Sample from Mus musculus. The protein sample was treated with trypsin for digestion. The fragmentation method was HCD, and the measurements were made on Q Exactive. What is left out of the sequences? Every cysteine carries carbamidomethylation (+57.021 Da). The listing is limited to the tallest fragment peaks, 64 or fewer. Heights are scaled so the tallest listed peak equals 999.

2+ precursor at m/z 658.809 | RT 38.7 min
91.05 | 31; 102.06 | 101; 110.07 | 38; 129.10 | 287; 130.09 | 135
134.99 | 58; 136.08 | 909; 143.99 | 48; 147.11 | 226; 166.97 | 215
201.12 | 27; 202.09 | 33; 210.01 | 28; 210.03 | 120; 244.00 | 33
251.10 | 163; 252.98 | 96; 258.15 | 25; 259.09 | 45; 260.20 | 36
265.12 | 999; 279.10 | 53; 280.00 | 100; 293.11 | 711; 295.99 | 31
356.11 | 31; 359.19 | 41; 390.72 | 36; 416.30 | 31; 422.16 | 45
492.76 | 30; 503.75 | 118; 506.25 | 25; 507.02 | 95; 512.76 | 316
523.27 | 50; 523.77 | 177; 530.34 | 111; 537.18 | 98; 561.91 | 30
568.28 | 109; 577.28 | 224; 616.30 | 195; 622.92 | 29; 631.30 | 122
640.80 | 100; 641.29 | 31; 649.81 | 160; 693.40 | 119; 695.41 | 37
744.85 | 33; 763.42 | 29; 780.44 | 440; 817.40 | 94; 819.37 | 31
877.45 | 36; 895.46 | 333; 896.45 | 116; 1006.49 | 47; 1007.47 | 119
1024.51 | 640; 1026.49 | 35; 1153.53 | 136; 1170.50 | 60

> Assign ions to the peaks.
mz,ion
102.06,imm. E
129.10,y1-H2O
130.09,y1-NH3
136.08,imm. Y
147.11,y1
251.10,int SY
259.09,int EE
260.20,y2
265.12,a2
293.11,b2
390.72,y6++
416.30,y3
422.16,b3
503.75,y8-H2O++
512.76,y8++
530.34,y4
537.18,b4
568.28,y9-H2O++
577.28,y9++
649.81,p-H2O++
693.40,y5
763.42,y6-NH3
780.44,y6
877.45,y7-H2O
895.46,y7
1006.49,y8-H2O
1007.47,y8-NH3
1024.51,y8

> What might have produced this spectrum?
YEEDSYNRLK
ID confidence: near certain

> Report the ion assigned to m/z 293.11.
What appears at m/z 293.11 is b2, namely the first 2 residues (YE), charge 1+.